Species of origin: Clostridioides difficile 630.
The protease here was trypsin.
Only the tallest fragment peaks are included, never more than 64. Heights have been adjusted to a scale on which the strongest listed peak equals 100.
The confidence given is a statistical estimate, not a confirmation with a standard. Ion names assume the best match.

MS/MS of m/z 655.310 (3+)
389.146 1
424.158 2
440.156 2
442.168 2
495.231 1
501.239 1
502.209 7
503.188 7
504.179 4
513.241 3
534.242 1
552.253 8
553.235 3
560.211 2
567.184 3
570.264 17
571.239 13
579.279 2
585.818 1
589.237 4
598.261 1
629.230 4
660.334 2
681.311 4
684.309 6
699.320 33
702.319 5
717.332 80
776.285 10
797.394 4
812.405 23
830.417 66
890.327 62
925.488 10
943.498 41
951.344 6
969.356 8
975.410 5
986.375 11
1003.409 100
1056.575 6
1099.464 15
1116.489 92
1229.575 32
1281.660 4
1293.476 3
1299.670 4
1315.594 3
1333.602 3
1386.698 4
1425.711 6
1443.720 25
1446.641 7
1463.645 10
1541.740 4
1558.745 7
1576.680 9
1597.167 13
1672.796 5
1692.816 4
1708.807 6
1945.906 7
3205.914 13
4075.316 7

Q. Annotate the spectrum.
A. [(513.241, "y5"), (570.264, "y6 +G"), (717.332, "y7 +F"), (830.417, "y8 +I"), (943.498, "y9 +L"), (1056.575, "y10 +L"), (585.818, "y11(2+) +N"), (1299.670, "y12 +E"), (1386.698, "y13 +S"), (1443.720, "y14 +G"), (1558.745, "y15 +D"), (1672.796, "y16 +N"), (495.231, "y5-H2O"), (552.253, "y6-H2O"), (553.235, "y6-NH3"), (699.320, "y7-H2O"), (812.405, "y8-H2O"), (925.488, "y9-H2O"), (1281.660, "y12-H2O"), (1425.711, "y14-H2O"), (1541.740, "y15-NH3"), (389.146, "b3-NH3"), (503.188, "b4-H2O"), (504.179, "b4-NH3"), (560.211, "b5-H2O"), (776.285, "b7-H2O"), (890.327, "b8-H2O"), (1003.409, "b9-H2O"), (1116.489, "b10-H2O"), (1229.575, "b11-H2O")]

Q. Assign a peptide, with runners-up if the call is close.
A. QYNDGSENLLIFGGGDHK
Conf.: 99%
Close rivals: none in contention

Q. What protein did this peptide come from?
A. Oxidoreductase, FAD dependent (CD630_22660, Q185D9), residues 275 to 292.

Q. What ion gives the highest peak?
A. Assignment for m/z 1003.409: b9-H2O, i.e. the first 9 residues (QYNDGSENL), charge 1+ after loss of water.